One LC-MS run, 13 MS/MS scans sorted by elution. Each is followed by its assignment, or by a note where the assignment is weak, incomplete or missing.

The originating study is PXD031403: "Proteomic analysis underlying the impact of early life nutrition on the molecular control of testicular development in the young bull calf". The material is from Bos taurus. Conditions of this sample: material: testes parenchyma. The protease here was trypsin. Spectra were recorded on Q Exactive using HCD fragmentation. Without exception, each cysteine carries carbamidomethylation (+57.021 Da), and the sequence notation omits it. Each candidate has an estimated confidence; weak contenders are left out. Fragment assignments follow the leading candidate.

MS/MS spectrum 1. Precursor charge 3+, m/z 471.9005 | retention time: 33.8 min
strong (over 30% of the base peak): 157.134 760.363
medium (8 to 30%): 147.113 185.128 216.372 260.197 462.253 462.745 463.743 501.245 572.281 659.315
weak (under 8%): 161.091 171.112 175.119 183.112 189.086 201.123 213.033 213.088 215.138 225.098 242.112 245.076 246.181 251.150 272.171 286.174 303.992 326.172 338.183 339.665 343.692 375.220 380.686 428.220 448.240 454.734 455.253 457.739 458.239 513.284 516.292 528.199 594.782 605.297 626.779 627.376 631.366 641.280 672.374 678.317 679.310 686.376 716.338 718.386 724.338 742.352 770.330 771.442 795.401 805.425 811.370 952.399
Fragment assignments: 147.113 y1 +K; 375.220 y3 +VE; 686.376 y6 +PDV; 343.692 y6++; 225.098 b2 +HS; 528.199 b5 +SSE; 641.280 b6 +L; 572.281 y5-NH3
Peptide: HSSSELSPDVVEK 0.65

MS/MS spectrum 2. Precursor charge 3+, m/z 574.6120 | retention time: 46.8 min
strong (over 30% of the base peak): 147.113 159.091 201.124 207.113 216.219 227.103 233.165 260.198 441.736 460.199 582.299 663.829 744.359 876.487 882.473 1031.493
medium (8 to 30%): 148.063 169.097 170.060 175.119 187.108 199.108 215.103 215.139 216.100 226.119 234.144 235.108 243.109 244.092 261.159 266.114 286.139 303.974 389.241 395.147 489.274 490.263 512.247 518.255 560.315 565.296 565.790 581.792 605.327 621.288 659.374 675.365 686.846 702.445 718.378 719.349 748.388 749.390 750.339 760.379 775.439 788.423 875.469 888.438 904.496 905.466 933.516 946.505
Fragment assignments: 147.113 y1 +K; 260.198 y2 +L; 489.274 y4 +ND; 1031.493 y9; 686.846 y12++ +VNK; 744.359 y13++ +D; 235.108 b2 +SF; 207.113 a2
Peptide: SFDVNKPGCEVNDLK 0.90

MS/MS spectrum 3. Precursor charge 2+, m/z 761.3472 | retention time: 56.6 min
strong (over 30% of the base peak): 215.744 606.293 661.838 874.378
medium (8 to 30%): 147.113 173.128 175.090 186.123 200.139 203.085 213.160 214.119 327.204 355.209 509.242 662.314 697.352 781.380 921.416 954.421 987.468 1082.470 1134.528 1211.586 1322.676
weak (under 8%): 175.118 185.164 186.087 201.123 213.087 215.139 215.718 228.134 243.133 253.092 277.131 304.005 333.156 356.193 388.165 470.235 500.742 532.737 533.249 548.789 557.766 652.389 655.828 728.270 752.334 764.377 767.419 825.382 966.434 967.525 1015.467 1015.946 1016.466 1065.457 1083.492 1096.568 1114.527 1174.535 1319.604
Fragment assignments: 147.113 y1 +K; 874.378 y7; 987.468 y8 +L; 1134.528 y9 +F; 1319.604 y11 +GQ; 203.085 b2 +AM; 388.165 b4 +GQ; 175.090 a2; 752.334 precursor-H2O++; 333.156 internal GQF; 728.270 internal PDEEQE
Peptide: AMGQFLPDEEQEK 0.99
Probably mixed in: SLPEETVDHIVQR, 2+, precursor 761.90. Ions: 175.118 y1; 201.123 b2; 652.389 y5; 767.419 y6; 967.525 y8; 1096.568 y9; 1322.676 y11

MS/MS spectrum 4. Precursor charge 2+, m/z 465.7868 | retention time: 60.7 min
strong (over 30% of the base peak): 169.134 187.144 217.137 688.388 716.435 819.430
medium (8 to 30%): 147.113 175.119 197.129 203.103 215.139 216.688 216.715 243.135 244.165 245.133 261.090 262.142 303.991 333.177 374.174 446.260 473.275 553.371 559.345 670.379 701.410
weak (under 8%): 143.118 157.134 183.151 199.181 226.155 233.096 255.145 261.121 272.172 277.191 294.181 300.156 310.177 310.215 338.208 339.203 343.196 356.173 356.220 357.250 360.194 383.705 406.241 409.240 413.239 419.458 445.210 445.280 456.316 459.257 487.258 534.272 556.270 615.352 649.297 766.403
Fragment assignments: 147.113 y1 +K; 244.165 y2 +P; 357.250 y3 +L; 456.316 y4 +V; 553.371 y5 +P; 277.191 y5++; 716.435 y6 +Y; 215.139 b2 +TI; 226.155 y2-H2O; 197.129 b2-H2O; 360.194 b3-H2O; 187.144 a2; 310.215 internal PVL; 473.275 internal IYPV
Peptide: TIYPVLPK 0.99
Probably mixed in: LMEILADK, 2+, precursor 466.76. Ions: 245.133 b2; 262.142 y2; 333.177 y3; 374.174 b3; 446.260 y4; 487.258 b4; 559.345 y5; 688.388 y6; 819.430 y7

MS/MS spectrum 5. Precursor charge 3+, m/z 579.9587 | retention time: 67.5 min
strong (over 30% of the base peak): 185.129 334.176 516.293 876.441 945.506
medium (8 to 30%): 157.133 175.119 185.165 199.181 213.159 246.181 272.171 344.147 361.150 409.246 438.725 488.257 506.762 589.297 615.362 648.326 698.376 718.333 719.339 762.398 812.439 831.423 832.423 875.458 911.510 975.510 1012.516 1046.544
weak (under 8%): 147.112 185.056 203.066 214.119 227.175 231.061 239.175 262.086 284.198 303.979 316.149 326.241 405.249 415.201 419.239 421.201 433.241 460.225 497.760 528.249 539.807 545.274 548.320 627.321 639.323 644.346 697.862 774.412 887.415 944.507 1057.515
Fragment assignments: 175.119 y1 +R; 774.412 y7; 875.458 y8 +T; 1012.516 y9 +H; 506.762 y9++; 648.326 y11++ +PW; 697.862 y12++ +V; 231.061 b2 +DD; 344.147 b3 +I; 497.760 y9-H2O++; 639.323 y11-H2O++; 203.066 a2; 316.149 a3
Peptide: DDIVPWHTSVQVADR 0.90

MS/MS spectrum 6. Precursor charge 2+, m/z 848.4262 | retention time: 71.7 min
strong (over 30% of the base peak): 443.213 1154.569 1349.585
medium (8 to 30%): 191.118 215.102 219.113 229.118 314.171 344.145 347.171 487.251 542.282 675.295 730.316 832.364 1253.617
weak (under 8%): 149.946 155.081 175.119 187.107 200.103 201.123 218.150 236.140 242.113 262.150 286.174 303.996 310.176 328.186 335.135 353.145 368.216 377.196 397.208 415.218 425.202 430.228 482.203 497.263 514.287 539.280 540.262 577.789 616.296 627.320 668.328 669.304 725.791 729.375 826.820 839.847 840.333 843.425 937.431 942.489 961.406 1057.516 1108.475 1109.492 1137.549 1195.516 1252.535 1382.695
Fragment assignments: 218.150 y2 +AK; 430.228 y4 +PD; 487.251 y5 +G; 616.296 y6 +E; 729.375 y7 +I; 843.425 y8 +N; 942.489 y9 +V; 1057.516 y10 +D; 1154.569 y11 +P; 577.789 y11++; 627.320 y12++ +V; 215.102 b2 +VD; 314.171 b3 +V; 443.213 b4 +E; 542.282 b5 +V; 201.123 y2-NH3; 1137.549 y11-NH3; 425.202 b4-H2O; 187.107 a2; 286.174 a3; 415.218 a4; 514.287 a5; 155.081 internal GP; 229.118 internal VE; 310.176 internal VEV-H2O; 328.186 internal VEV; 344.145 internal DVE; 397.208 internal IEGP; 539.280 internal PDVNI; 668.328 internal PDVNIE
Peptide: VDVEVPDVNIEGPDAK 0.80; else VDIDVPDVNIEGPDAK 0.15
Probably mixed in: FAQPGSFEYEYAMR, 2+, precursor 848.38. Ions: 175.119 y1; 219.113 b2; 347.171 b3; 377.196 y3; 540.262 y4; 669.304 y5; 832.364 y6; 961.406 y7; 1108.475 y8; 1195.516 y9; 1252.535 y10; 1349.585 y11

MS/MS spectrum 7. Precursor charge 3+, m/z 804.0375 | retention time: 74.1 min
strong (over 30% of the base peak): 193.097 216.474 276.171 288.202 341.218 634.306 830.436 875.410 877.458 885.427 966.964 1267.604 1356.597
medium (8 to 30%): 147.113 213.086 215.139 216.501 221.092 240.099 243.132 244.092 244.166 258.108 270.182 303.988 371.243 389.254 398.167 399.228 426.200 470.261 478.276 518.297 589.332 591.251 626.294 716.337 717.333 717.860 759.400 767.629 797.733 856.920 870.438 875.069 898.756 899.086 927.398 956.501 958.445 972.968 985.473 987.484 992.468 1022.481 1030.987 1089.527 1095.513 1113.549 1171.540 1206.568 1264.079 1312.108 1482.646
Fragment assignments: 288.202 y2 +LR; 759.400 y6; 830.436 y7 +A; 717.860 y12++; 856.920 y14++ +YD; 885.427 y15++ +G; 966.964 y16++ +Y; 1030.987 y17++ +Q; 1095.513 y18++ +E; 221.092 b2 +GY; 958.445 y16-NH3++; 1022.481 y17-NH3++; 193.097 a2
Peptide: GYEQYGYDGRDYIALNEDLR 0.45; else GYEQYGYDGRDYLALNEDLR 0.45

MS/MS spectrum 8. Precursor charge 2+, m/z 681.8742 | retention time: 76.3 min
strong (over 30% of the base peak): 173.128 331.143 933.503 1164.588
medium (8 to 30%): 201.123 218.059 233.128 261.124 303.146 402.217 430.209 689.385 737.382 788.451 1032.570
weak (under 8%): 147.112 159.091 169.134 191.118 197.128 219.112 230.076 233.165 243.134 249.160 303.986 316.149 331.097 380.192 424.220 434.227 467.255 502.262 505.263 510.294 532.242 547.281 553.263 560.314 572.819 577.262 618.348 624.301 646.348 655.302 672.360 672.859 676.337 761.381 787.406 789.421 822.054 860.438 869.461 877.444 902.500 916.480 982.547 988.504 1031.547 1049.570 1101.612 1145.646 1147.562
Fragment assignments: 147.112 y1 +K; 676.337 y5; 789.421 y6 +L; 902.500 y7 +I; 1031.547 y8 +E; 572.819 y9++ +L; 646.348 y10++ +F; 219.112 b2 +AF; 191.118 a2; 672.859 precursor-H2O++
Peptide: AFLEILHTYQK 0.90
Probably mixed in: TVDNFVALATGEK, 2+, precursor 682.86. Ions: 201.123 b2; 316.149 b3; 505.263 y5; 577.262 b5; 788.451 y8; 1164.588 y11

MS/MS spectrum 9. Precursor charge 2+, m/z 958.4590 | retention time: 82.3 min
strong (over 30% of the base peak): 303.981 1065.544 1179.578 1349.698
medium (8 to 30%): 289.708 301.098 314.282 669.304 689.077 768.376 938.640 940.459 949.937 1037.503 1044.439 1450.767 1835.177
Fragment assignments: 669.304 y5; 768.376 y6 +V; 1065.544 y9 +PTV; 1179.578 y10 +N; 1349.698 y12 +GL; 1450.767 y13 +T; 301.098 b3-H2O; 949.937 precursor-NH3++
Peptide: ASCFTGLNPTVVEEYTK 0.90

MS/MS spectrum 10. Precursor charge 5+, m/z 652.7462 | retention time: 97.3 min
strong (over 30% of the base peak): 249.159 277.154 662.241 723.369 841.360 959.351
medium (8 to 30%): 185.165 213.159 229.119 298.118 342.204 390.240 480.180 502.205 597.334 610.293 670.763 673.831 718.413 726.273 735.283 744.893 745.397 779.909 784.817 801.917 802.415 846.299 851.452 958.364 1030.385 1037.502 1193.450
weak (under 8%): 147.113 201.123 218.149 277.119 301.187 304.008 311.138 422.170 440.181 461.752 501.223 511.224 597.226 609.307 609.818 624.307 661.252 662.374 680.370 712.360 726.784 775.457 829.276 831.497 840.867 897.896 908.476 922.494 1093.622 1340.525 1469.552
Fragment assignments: 147.113 y1 +K; 218.149 y2 +A; 609.307 y10++; 673.831 y11++ +E; 723.369 y12++ +V; 779.909 y13++ +L; 680.370 b12++; 744.893 b13++ +E; 801.917 b14++ +N; 851.452 b15++ +V; 201.123 y2-NH3; 745.397 b13++ isotope; 802.415 b14++ isotope
Peptide: LERPVIHIDQTGENVLVETLNHELYEAK 0.90

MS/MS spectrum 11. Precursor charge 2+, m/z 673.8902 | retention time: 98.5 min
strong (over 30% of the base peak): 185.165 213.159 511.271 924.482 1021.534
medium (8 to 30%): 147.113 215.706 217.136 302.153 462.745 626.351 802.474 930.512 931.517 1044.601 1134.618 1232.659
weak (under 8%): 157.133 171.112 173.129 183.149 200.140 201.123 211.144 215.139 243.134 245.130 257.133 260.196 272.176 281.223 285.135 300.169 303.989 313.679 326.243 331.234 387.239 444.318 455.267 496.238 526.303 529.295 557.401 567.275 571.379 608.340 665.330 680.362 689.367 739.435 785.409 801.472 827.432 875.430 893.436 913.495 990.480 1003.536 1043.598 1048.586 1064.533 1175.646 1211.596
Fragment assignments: 147.113 y1 +K; 496.238 y4 +YGE; 567.275 y5 +A; 680.362 y6 +L; 827.432 y7 +F; 924.482 y8 +P; 462.745 y8++; 1021.534 y9 +P; 511.271 y9++; 1134.618 y10 +I; 213.159 b2 +IV; 326.243 b3 +I; 608.340 y11-H2O++; 185.165 a2; 183.149 internal IP-CO; 211.144 internal IP; 245.130 internal PF; 455.267 internal IPPF; 526.303 internal PPFLA; 689.367 internal PPFLAY
Peptide: IVIPPFLAYGEK 0.99
Probably mixed in: LGMLEEDLLALK, 2+, precursor 672.88. Ions: 171.112 b2; 260.196 y2; 302.153 b3; 331.234 y3; 444.318 y4; 557.401 y5; 801.472 y7; 930.512 y8; 1043.598 y9

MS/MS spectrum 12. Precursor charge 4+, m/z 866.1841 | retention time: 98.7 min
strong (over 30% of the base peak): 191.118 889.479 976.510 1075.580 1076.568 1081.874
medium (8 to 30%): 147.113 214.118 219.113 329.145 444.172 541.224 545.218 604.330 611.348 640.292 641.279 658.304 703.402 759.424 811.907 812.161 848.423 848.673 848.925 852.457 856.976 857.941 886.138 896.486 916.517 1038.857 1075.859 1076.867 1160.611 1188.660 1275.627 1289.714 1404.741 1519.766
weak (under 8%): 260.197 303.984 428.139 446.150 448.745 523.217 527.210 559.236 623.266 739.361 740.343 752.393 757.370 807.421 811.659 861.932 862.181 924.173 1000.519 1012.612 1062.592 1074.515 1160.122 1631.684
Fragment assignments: 147.113 y1 +K; 260.197 y2 +L; 759.424 y6; 896.486 y7 +H; 448.745 y7++; 916.517 y15++; 611.348 y15+++; 1160.122 y20++; 852.457 y22+++ +HV; 886.138 y23+++ +T; 1000.519 y26+++ +DDI; 1038.857 y27+++ +D; 1081.874 y28+++ +E; 811.659 y28++++; 848.423 y29++++ +F; 219.113 b2 +AF; 191.118 a2; 861.932 precursor-NH3++++; 811.907 y28++++ isotope; 812.161 y28++++ 2nd isotope; 848.673 y29++++ isotope; 848.925 y29++++ 2nd isotope; 862.181 precursor-NH3++++ isotope
Peptide: AFEDDDITHVEGSVDPVRDIEIIHEELQLK 0.90

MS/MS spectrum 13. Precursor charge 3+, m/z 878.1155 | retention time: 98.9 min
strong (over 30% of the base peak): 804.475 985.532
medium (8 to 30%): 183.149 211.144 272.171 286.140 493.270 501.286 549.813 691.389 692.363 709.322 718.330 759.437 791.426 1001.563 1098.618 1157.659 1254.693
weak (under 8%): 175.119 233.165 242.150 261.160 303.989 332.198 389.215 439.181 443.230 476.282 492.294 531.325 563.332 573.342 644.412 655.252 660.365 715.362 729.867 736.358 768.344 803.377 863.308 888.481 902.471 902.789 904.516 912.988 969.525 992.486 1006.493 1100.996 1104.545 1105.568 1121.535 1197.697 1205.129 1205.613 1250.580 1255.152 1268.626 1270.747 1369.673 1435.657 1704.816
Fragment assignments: 175.119 y1 +R; 531.325 y5; 644.412 y6 +L; 759.437 y7 +D; 888.481 y8 +E; 985.532 y9 +P; 493.270 y9++; 1098.618 y10 +L; 549.813 y10++; 1197.697 y11 +V; 242.150 b2 +QL; 389.215 b3 +F; 573.342 b5 +AL; 660.365 b6 +S; 992.486 b9 +CTA; 1121.535 b10 +E; 1250.580 b11 +E; 1435.657 b13 +QG; 443.230 b4-NH3; 803.377 b7-NH3; 183.149 internal LP-CO; 211.144 internal LP; 233.165 internal LF-CO; 261.160 internal LF; 332.198 internal LFA
Peptide: QLFALSCTAEEQGVLPEDLSGVIR 0.99